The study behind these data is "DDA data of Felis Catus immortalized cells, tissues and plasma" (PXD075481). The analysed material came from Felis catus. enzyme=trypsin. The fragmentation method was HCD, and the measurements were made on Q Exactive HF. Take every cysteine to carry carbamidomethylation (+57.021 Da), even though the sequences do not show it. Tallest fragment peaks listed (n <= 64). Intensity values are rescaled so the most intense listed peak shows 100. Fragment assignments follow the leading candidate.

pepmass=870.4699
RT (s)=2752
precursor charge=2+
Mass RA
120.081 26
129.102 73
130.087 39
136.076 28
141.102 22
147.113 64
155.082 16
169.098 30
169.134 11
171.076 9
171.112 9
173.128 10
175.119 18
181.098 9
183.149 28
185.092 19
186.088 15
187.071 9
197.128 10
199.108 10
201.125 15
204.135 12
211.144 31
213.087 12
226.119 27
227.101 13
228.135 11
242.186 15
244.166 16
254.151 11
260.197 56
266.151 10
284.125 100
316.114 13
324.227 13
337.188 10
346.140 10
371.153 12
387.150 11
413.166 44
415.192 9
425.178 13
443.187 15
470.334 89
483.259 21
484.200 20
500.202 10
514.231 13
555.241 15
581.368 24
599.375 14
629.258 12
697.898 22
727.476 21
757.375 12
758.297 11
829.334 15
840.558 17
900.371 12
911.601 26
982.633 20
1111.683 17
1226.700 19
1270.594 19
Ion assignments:
* 147.113 = y1 +K
* 260.197 = y2 +I
* 470.334 = y4 +PI
* 599.375 = y5 +E
* 727.476 = y6 +K
* 840.558 = y7 +L
* 911.601 = y8 +A
* 982.633 = y9 +A
* 1111.683 = y10 +E
* 1226.700 = y11 +D
* 697.898 = y13²⁺ +PA
* 346.140 = b3 +(-17.03)-QFS
* 443.187 = b4 +P
* 514.231 = b5 +A
* 629.258 = b6 +D
* 758.297 = b7 +E
* 829.334 = b8 +A
* 900.371 = b9 +A
* 1270.594 = b12 +LKE
* 129.102 = y1-H2O
* 130.087 = y1-NH3
* 242.186 = y2-H2O
* 581.368 = y5-H2O
* 425.178 = b4-H2O
* 141.102 = int(PA-CO)
* 169.098 = int(PA)
* 183.149 = int(PI-CO)
* 185.092 = int(SP)
* 187.071 = int(AD)
* 199.108 = int(EP-CO)
* 211.144 = int(PI)
* 227.101 = int(EP)
* 284.125 = int(PAD)
* 316.114 = int(ADE)
* 324.227 = int(PII)
* 387.150 = int(ADEA)
* 413.166 = int(PADE)
* 484.200 = int(PADEA)
* 555.241 = int(PADEAA)
* 120.081 = imm F
Call: (-17.03)-QFSPADEAALKEPIIK
Assignment confidence: 0.99
Chemical formula: C80H126N18O25 | Mass error: +6.4 ppm | Share of listed intensity explained: 76% | Backbone bonds with an ion: 12 of 15 | Source protein: methylcrotonoyl-CoA carboxylase (MCCC2, A0ABI8ABF5) | Location: 538-553 | Neutral mass: 1738.925 Da | Residues whose order the peaks leave open: Q1-S3, P13-I14